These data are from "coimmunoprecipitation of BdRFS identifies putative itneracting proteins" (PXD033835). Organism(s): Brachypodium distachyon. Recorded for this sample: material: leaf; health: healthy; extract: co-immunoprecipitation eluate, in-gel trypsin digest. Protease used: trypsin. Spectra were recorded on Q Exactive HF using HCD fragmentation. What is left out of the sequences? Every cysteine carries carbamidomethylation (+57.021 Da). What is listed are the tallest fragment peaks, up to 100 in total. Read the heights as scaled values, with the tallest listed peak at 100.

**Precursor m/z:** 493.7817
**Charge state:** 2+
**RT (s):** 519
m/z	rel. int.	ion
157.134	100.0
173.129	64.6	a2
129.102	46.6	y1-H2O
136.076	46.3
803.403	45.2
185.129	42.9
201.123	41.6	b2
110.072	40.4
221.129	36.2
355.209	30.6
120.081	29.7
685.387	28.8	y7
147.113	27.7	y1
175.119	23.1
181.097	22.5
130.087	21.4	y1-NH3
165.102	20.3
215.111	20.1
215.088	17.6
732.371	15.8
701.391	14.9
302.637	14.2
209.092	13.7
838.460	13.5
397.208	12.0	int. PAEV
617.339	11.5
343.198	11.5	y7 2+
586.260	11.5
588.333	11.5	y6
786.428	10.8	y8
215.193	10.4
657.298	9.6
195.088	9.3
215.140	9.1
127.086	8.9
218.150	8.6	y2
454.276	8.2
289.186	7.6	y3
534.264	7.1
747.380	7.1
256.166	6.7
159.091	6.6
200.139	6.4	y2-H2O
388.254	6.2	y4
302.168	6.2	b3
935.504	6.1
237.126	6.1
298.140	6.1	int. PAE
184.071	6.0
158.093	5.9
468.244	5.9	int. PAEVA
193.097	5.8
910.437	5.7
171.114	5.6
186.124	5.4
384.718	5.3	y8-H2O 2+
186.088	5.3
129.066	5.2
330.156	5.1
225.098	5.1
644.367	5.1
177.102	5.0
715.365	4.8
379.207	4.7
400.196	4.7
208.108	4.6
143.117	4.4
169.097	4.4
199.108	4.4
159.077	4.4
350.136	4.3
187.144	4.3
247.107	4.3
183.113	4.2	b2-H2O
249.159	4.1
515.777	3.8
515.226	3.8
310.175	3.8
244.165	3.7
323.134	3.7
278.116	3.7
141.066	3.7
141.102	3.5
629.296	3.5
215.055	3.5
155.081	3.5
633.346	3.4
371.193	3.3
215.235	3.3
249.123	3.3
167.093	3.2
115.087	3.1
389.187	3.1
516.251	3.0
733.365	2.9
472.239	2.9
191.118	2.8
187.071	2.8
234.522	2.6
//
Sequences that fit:
  SLTPAEVAAK (confidence 99%)
PTMs: none
Elemental formula: C43H75N11O15
Theoretical neutral mass: 985.5444 Da
Precursor mass error: +4.5 ppm
Explained intensity: 28%
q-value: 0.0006
Protein's organism: Brachypodium distachyon
Neutral mass: 985.549 Da
Residues the ladder does not order: S1-L2, A5-E6
Probable co-eluting peptide: ALADYVHAK (2+), giving 185.129: b2 | 256.166: b3 | 355.209: y3 | 371.193: b4 | 454.276: y4 | 617.339: y5 | 732.371: y6 | 803.403: y7